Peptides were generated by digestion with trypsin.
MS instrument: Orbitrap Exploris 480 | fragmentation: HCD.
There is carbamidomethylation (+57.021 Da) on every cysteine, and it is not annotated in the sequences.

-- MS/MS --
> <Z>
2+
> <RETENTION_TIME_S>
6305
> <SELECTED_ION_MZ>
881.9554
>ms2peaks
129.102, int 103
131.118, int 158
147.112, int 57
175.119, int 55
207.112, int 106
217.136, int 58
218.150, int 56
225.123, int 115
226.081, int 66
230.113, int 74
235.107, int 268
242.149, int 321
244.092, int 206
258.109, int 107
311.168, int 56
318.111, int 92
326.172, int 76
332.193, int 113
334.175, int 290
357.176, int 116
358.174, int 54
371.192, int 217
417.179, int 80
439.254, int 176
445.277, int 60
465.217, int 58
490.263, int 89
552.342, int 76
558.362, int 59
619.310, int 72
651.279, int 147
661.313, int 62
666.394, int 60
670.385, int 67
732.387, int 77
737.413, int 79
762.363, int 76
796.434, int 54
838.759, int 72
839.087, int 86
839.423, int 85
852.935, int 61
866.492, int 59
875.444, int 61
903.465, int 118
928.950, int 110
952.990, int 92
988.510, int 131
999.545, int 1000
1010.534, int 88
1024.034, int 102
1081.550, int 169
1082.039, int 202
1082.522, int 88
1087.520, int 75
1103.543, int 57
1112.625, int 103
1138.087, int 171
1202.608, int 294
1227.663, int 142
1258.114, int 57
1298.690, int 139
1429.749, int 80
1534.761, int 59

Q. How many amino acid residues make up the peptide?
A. 18 amino acid residues.

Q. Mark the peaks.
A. y1 147.112, y6 490.263, y7 619.310, y8 732.387, y11 999.545, y12 1112.625, y13 1227.663, y14 1298.690, y15 1429.749, b2 235.107, b3 334.175, b4 465.217, b6 651.279, y1-H2O 129.102, a2 207.112, ASA internal 230.113, EGA internal 258.109, MAD internal 318.111, DIP internal 326.172, IEGA internal 371.192, VMAD internal 417.179

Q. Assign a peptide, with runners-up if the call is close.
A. SFVMADIPGIIEGASAGK
ID confidence: 99%

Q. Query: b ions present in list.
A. b2, b3, b4 and b6.